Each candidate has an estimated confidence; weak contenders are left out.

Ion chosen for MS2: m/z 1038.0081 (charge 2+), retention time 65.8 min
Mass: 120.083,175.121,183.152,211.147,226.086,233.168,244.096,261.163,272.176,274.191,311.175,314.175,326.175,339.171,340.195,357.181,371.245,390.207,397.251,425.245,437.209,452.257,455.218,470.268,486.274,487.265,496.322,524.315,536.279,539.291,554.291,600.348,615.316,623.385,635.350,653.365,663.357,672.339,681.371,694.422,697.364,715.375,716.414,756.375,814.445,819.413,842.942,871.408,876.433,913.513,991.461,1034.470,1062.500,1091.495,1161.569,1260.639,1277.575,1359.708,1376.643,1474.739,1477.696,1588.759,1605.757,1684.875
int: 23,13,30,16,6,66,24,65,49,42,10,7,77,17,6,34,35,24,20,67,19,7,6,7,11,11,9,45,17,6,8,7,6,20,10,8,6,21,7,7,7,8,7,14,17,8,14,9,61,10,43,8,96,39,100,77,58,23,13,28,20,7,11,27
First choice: ENLLQTVWGYDYFGDVR, probability 0.99
Chemical formula: C96H135N23O29
Theoretical neutral mass: 2073.9796 Da
Matched intensity: 22%
Backbone bonds with an ion: 12 of 16
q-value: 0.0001
Source protein: Transcriptional regulatory protein WalR (walR, A0A1D2KJT5)
Residues: 181-197
Organism: Brochothrix thermosphacta
Peak annotations: 120.08 -> immonium F, 175.12 -> y1, 226.09 -> b2-H2O, 244.10 -> b2, 274.19 -> y2, 339.17 -> b3-H2O, 357.18 -> b3, 452.26 -> b4-H2O, 470.27 -> b4, 681.37 -> b6-H2O, 756.38 -> y6, 871.41 -> y7, 1034.47 -> y8, 1091.50 -> y9, 1277.58 -> y10, 1376.64 -> y11, 1477.70 -> y12, 1605.76 -> y13
Probably co-isolated: FLEPIDVVVADGFGEDVPR (2+, m/z 1037.54): 261.16 -> b2, 272.18 -> y2, 371.25 -> y3, 390.21 -> b3, 486.27 -> y4, 487.27 -> b4, 600.35 -> b5, 615.32 -> y5, 672.34 -> y6, 715.38 -> b6, 814.45 -> b7, 819.41 -> y7, 876.43 -> y8, 913.51 -> b8, 991.46 -> y9, 1062.50 -> y10, 1161.57 -> y11, 1260.64 -> y12, 1359.71 -> y13, 1474.74 -> y14, 1684.88 -> y16

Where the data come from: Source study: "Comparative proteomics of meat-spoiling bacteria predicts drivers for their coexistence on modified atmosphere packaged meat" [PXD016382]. Sample details: material: bacterial cells; medium: meat simulation medium; time: exponential growth phase. The peptides result from digestion with trypsin. Instrument and fragmentation method: Q Exactive HF-X, HCD.